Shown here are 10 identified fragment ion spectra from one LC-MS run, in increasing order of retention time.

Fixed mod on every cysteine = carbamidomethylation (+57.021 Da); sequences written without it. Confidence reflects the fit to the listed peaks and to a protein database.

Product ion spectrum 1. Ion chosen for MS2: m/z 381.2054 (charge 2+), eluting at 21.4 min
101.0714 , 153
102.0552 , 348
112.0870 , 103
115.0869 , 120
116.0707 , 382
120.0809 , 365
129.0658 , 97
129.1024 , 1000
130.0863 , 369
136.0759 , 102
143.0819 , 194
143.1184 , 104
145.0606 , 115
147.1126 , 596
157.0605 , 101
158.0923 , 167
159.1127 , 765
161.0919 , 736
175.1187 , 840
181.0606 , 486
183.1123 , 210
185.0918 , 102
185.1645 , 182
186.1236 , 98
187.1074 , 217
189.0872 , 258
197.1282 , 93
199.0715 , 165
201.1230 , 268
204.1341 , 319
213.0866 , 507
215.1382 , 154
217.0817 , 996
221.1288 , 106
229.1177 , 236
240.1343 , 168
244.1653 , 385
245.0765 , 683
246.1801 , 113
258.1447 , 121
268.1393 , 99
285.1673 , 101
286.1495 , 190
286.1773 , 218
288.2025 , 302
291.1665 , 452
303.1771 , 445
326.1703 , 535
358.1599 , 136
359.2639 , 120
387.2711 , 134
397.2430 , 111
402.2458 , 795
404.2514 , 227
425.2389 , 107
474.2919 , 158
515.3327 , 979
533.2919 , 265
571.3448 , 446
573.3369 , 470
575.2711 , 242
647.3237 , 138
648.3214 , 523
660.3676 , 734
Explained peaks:
147.11 y1 +K
204.13 y2 +G
291.17 y3 +S
404.25 y4 +I
533.29 y5 +E
648.32 y6 +D
229.12 b2 +LD
358.16 b3 +E
129.10 y1-H2O
130.09 y1-NH3
186.12 y2-H2O
187.11 y2-NH3
258.14 y5-H2O^2
201.12 a2
102.06 immonium E
Candidates, best first: {"LDEISGK": "98%"}

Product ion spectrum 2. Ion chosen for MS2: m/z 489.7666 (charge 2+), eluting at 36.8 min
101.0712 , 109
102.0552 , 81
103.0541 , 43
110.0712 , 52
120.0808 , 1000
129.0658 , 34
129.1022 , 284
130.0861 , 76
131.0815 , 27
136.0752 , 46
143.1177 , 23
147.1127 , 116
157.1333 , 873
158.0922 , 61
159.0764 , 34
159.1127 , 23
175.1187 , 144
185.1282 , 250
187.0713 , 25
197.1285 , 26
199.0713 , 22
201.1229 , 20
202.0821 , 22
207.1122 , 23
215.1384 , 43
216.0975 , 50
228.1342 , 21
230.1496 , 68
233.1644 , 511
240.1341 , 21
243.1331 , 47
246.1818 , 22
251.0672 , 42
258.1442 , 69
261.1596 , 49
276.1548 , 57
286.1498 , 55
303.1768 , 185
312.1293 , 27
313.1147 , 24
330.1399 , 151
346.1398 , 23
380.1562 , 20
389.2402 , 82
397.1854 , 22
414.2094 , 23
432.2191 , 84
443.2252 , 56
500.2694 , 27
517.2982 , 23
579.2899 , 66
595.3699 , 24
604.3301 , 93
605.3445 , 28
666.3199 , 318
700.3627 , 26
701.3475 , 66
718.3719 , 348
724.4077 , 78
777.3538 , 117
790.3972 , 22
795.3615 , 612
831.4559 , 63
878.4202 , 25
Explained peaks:
147.11 y1 +K
276.15 y2 +E
389.24 y3 +I
517.30 y4 +Q
604.33 y5 +S
718.37 y6 +N
831.46 y7 +I
261.16 b2 +FI
129.10 y1-H2O
130.09 y1-NH3
258.14 y2-H2O
500.27 y4-NH3
700.36 y6-H2O
701.35 y6-NH3
233.16 a2
312.13 internal NSQ-H2O
330.14 internal NSQ
443.23 internal INSQ
101.07 immonium Q
102.06 immonium E
120.08 immonium F
Candidates, best first: {"FINSQIEK": "99%"}

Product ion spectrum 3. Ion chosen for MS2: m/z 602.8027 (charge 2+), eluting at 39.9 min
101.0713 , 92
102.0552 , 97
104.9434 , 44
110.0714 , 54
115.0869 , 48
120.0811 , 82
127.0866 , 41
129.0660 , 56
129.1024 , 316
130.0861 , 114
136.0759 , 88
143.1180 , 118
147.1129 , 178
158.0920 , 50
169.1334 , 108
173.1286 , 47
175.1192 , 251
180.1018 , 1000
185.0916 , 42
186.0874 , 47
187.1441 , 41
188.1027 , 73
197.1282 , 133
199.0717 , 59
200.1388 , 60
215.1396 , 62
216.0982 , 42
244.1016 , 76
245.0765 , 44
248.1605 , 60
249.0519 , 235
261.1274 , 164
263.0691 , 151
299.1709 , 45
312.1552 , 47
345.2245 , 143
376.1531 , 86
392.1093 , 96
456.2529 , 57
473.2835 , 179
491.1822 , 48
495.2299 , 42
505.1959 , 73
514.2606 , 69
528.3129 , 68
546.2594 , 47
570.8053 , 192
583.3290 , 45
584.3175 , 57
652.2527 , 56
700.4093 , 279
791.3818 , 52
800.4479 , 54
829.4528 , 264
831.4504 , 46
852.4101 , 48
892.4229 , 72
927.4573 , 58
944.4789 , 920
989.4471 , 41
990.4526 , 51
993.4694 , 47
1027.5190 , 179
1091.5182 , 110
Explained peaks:
175.12 y1 +R
345.22 y3 +GL
473.28 y4 +Q
700.41 y6 +VQ
829.45 y7 +E
944.48 y8 +D
1091.52 y9 +M[Oxidation]
546.26 y9^2
261.13 b2 +IM[Oxidation]
376.15 b3 +D
505.20 b4 +E
158.09 y1-NH3
456.25 y4-NH3
584.32 y5-NH3
927.46 y8-NH3
1027.52 y9-CH4SO
514.26 y9-CH4SO^2
197.13 b2-CH4SO
312.16 b3-CH4SO
570.81 parent-CH4SO^2
299.17 internal QGL
392.11 internal M[Oxidation]DE
491.18 internal M[Oxidation]DEV
101.07 immonium Q
102.06 immonium E
Candidates, best first: {"IM[Oxidation]DEVQQGLR": "99%"}

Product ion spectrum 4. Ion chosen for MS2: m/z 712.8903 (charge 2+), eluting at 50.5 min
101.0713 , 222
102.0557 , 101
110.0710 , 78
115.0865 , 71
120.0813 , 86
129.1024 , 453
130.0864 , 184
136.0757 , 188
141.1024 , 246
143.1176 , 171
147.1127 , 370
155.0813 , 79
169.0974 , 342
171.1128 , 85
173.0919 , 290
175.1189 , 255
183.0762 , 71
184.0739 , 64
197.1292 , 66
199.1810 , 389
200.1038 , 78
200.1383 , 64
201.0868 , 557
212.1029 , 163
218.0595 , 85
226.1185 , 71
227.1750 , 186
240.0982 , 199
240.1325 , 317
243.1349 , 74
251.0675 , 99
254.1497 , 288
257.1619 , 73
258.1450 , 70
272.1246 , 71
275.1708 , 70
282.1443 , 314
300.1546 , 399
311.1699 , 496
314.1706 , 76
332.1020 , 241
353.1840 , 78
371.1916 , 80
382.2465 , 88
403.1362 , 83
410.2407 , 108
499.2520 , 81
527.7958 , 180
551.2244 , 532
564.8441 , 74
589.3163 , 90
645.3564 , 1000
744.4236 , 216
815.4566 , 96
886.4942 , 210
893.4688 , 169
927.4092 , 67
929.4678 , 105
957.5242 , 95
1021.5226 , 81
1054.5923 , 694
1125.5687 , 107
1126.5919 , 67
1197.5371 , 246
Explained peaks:
147.11 y1 +K
275.17 y2 +Q
645.36 y6
744.42 y7 +V
815.46 y8 +A
886.49 y9 +A
957.52 y10 +A
1054.59 y11 +P
527.80 y11^2
201.09 b2 +EA
300.15 b3 +V
371.19 b4 +A
129.10 y1-H2O
130.09 y1-NH3
257.16 y2-H2O
258.15 y2-NH3
183.08 b2-H2O
282.14 b3-H2O
353.18 b4-H2O
102.06 a1
173.09 a2
141.10 internal AP-CO
143.12 internal AV-CO
169.10 internal AP
171.11 internal AV
197.13 internal VP
240.13 internal APA
272.12 internal PSS
311.17 internal APAA
410.24 internal PAAAV
499.25 internal PSSVQ
101.07 immonium Q
Candidates, best first: {"EAVAPAAAVPSSVQK": "99%"}

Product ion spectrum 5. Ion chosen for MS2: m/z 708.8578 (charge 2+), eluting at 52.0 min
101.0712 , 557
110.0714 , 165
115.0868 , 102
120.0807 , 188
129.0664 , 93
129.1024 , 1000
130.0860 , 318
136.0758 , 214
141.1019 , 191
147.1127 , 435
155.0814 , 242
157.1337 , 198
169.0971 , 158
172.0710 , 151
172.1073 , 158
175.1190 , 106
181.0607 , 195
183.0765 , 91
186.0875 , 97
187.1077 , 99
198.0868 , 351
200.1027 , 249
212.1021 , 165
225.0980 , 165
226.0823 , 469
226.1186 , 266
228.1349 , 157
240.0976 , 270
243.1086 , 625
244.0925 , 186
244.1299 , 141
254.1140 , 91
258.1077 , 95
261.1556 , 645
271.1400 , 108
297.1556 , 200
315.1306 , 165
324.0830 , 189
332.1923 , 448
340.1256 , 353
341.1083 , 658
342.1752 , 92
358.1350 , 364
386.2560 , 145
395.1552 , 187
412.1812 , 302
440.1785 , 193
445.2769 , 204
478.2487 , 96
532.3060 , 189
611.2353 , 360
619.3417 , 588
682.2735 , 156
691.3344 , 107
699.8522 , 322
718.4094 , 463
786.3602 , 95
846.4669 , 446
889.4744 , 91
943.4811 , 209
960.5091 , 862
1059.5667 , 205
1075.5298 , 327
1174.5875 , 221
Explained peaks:
147.11 y1 +K
261.16 y2 +N
332.19 y3 +A
445.28 y4 +L
532.31 y5 +S
619.34 y6 +S
718.41 y7 +V
846.47 y9 +GA
960.51 y10 +N
243.11 b2 +QN
358.14 b3 +D
129.10 y1-H2O
130.09 y1-NH3
244.13 y2-NH3
943.48 y10-NH3
225.10 b2-H2O
226.08 b2-NH3
340.13 b3-H2O
341.11 b3-NH3
440.18 b4-NH3
611.24 b6-NH3
682.27 b7-NH3
101.07 a1
699.85 parent-H2O^2
129.07 internal GA
169.10 internal VS-H2O
172.07 internal NG
186.09 internal AN
187.11 internal VS
228.13 internal GAV
271.14 internal VNG
342.18 internal VNGA
Candidates, best first: {"QNDVNGAVSSLANK": "99%"}

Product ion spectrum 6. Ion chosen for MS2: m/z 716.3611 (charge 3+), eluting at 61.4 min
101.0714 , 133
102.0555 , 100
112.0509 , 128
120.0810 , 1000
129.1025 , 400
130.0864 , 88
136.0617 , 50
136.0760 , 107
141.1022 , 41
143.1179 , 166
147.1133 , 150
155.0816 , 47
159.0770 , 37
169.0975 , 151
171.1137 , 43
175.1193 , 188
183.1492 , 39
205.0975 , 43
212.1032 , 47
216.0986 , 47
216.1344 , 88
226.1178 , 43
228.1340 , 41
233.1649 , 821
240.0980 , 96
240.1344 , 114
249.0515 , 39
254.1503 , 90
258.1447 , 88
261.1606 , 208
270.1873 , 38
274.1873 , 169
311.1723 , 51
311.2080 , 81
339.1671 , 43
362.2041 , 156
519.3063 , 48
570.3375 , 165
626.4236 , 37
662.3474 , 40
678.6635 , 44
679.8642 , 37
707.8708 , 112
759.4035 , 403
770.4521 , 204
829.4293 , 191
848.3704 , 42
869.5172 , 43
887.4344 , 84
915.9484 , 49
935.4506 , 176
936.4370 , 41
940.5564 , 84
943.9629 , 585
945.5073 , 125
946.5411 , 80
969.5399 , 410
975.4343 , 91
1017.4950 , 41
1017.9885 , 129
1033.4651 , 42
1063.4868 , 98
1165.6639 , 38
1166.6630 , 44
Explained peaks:
147.11 y1 +K
362.20 y3 +SQ
662.35 y6 +SNV
759.40 y7 +P
969.54 y9 +PL
679.86 y13^2
829.43 y18^2
943.96 y21^2 +GGD
1017.50 y22^2 +F
261.16 b2 +LF
129.10 y1-H2O
130.09 y1-NH3
258.14 y2-NH3
1166.66 y11-H2O
935.45 y21-NH3^2
233.16 a2
159.08 internal AS
205.10 internal FG
216.10 internal SQ
216.13 internal SK
101.07 immonium Q
120.08 immonium F
Candidates, best first: {"LFGGDGGGGASSSKPLPSNVSQK": "90%"}

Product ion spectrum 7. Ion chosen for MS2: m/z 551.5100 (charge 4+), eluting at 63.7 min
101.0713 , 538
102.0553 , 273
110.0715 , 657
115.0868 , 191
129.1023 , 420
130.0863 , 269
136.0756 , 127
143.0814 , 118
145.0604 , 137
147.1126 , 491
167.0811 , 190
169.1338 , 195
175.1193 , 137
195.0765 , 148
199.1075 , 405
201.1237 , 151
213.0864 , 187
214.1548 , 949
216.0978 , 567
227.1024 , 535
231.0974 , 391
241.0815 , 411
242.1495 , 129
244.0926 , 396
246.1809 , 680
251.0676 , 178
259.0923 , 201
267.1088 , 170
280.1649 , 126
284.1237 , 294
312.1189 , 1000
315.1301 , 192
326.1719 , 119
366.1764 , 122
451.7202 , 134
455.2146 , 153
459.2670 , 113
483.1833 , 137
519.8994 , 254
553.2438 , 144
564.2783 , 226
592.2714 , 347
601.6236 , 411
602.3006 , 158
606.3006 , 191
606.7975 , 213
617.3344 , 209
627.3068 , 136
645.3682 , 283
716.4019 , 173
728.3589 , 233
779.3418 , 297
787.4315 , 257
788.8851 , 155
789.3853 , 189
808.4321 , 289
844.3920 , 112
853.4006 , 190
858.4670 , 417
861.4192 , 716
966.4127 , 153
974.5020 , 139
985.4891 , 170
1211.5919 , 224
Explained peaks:
147.11 y1 +K
246.18 y2 +V
627.31 y5 +HED
728.36 y6 +T
985.49 y9 +SAV
1211.59 y11 +PE
606.30 y11^2
788.89 y14^2 +VEH
853.40 y15^2 +E
601.62 y16^3 +P
259.09 b2 +EE
129.10 y1-H2O
130.09 y1-NH3
844.39 y15-H2O^2
241.08 b2-H2O
312.12 b3-H2O
102.06 a1
231.10 a2
326.17 internal PEV
366.18 internal VEH
455.21 internal PEVE
483.18 internal THED
592.27 internal PEVEH
110.07 immonium H
606.80 y11^2+i
789.39 y14^2+i
Candidates, best first: {"EEAAPEVEHPESAVTHEDVK": "99%"}

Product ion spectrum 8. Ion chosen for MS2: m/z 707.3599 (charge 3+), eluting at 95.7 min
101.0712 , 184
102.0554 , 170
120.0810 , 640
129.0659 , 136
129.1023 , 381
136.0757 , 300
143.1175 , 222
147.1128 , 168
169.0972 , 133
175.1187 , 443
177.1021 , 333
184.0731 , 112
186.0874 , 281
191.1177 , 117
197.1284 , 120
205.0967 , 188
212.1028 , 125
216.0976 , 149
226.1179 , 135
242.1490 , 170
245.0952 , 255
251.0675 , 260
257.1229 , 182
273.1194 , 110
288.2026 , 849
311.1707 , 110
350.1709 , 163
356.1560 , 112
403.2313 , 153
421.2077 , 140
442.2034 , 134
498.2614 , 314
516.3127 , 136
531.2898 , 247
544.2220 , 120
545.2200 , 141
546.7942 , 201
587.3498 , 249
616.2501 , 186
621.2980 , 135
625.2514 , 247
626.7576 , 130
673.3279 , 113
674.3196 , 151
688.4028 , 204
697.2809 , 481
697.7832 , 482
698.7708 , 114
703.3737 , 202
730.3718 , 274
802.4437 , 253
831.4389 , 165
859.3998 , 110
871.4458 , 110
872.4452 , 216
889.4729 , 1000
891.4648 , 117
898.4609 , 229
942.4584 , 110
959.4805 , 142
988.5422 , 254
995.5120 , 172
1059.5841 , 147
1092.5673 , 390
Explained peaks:
175.12 y1 +R
288.20 y2 +L
403.23 y3 +D
516.31 y4 +L
587.35 y5 +A
688.40 y6 +T
802.44 y7 +N
889.47 y8 +S
988.54 y9 +V
1059.58 y10 +A
205.10 b2 +GF
872.45 y8-NH3
673.33 b7-H2O
674.32 b7-NH3
859.40 b9-NH3
177.10 a2
257.12 internal GQA
273.12 internal TGN
101.07 immonium Q
120.08 immonium F
Candidates, best first: {"GFTGNTIGQANAVSNTALDLR": "99%"}

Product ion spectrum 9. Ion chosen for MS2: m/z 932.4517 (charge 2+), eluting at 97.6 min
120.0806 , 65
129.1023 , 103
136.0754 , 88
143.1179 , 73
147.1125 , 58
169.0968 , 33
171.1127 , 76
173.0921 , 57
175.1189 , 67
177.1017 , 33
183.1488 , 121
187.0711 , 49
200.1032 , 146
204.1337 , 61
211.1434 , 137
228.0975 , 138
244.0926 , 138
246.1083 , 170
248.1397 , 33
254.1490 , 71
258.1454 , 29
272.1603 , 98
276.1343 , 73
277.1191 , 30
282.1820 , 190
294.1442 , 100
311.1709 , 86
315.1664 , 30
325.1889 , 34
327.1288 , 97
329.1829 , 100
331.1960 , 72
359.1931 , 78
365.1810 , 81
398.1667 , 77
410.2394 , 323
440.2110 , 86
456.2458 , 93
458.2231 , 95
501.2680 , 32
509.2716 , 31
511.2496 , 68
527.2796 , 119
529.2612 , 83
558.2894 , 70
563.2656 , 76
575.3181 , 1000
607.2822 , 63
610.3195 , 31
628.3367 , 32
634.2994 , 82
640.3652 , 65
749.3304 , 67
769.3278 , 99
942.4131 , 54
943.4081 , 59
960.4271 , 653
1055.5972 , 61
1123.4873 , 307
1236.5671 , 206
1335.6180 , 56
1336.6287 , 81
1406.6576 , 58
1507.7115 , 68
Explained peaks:
147.11 y1 +K
204.13 y2 +G
563.27 y5 +TEE
634.30 y6 +A
749.33 y7 +D
960.43 y9 +PN
1123.49 y10 +Y
1236.57 y11 +L
1507.71 y14 +TAV
187.07 b2 +AD
244.09 b3 +G
458.22 b5 +IT
529.26 b6 +A
129.10 y1-H2O
315.17 y3-H2O
942.41 y9-H2O
943.41 y9-NH3
440.21 b5-H2O
511.25 b6-H2O
610.32 b7-H2O
501.27 a6
254.15 internal GIT-H2O
272.16 internal GIT
327.13 internal PND
398.17 internal PNDA
136.08 immonium Y
Candidates, best first: {"ADGITAVLYPNDATEEGK": "99%"}

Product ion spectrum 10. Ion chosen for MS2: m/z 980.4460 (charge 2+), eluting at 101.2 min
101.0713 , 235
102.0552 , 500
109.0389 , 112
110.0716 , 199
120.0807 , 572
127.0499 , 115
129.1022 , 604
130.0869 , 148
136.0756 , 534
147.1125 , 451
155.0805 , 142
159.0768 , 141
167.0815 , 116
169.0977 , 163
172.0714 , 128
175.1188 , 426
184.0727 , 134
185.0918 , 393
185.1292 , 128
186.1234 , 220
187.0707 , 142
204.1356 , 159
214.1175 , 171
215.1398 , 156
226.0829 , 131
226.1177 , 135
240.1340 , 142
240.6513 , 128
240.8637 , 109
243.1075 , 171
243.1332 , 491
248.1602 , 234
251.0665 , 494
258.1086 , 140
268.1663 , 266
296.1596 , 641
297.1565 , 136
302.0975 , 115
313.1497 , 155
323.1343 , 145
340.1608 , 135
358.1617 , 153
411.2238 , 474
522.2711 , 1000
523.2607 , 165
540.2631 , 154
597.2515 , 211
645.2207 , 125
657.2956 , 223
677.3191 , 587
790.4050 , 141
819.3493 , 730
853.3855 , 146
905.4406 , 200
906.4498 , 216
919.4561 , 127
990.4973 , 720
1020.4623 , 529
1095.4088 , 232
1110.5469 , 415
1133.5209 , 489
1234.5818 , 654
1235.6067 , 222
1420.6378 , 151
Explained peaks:
147.11 y1 +K
248.16 y2 +T
411.22 y3 +Y
540.26 y4 +E
677.32 y5 +H
790.41 y6 +I
905.44 y7 +D
1020.46 y8 +D
1234.58 y10 +TL
296.16 b3 +[Gln->pyro-Glu]-QAL
597.25 b6 +EDG
1420.64 b13
129.10 y1-H2O
130.09 y1-NH3
155.08 a2
268.17 a3
302.10 internal EDG
358.16 internal LED
101.07 immonium Q
102.06 immonium E
110.07 immonium H
136.08 immonium Y
906.45 y7+i
Candidates, best first: {"[Gln->pyro-Glu]-QALEDGETLDDIHEYTK": "99%"}

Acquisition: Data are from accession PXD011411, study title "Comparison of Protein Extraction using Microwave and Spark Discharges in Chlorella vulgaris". Species of origin: Chlorella vulgaris. The sample: material: whole cells; treatment: spark discharge; extract: pellet; time: directly processed. Proteins were proteolysed with trypsin. Fragmentation by HCD; spectra measured on Q Exactive.